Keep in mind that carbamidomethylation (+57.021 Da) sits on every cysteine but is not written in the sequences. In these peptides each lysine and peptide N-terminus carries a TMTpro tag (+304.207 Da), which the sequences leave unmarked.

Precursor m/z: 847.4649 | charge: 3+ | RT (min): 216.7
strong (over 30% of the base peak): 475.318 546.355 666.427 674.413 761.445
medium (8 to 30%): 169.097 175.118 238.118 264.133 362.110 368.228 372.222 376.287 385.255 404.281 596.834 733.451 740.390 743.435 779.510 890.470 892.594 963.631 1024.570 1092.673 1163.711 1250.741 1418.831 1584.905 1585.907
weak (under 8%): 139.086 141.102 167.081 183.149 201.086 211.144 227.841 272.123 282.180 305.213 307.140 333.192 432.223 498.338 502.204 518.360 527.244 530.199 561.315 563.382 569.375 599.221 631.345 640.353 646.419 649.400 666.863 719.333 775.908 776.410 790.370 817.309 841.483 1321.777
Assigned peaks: 175.118 [y1 +R], 385.255 [y3 +PL], 498.338 [y4 +L], 569.375 [y5 +A], 666.427 [y6 +P], 779.510 [y7 +L], 892.594 [y8 +L], 963.631 [y9 +A], 1092.673 [y10 +E], 1163.711 [y11 +A], 1250.741 [y12 +S], 1321.777 [y13 +A], 1418.831 [y14 +P], 890.470 [y17++ +PPS(ph)], 404.281 [b1 +V], 475.318 [b2 +A], 546.355 [b3 +A], 674.413 [b4 +Q], 761.445 [b5 +S], 368.228 [y3-NH3], 649.400 [y6-NH3], 1584.905 [y16-H3PO4], 743.435 [b5-H2O], 1024.570 [b8-H3PO4], 376.287 [a1], 518.360 [a3], 646.419 [a4], 733.451 [a5], 141.102 [internal PA-CO], 169.097 [internal PA], 183.149 [internal LP-CO], 201.086 [internal AE], 211.144 [internal LP], 272.123 [internal AEA], 282.180 [internal LPA], 362.110 [internal PPS(ph)], 527.244 [internal PASAEA], 530.199 [internal PPS(ph)PA], 305.213 [cleaved tag], 1585.907 [y16-H3PO4 isotope]
Potential peptides:
* VAAQSPPS(ph)PASAEALLPALPLR (prob. 99%)
Modifications: phosphorylation on S8 | Elemental formula: C105[13C]7H188N27[15N]2O35P | Mass error: -0.3 ppm | Share of listed intensity explained: 82% | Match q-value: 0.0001 | Source protein: Centrosomal protein of 170 kDa protein B (CEP170B, Q9Y4F5) | Position in protein: 1541-1562 | Precursor neutral mass: 2539.373 Da

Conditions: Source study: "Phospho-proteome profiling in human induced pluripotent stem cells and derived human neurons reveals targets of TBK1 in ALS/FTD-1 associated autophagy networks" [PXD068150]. The specimen is from Homo sapiens. Experimental condition: method: TMTpro 18-plex, Orbitrap HCD MS2. Proteolysis: trypsin. MS2 fragmentation method: HCD.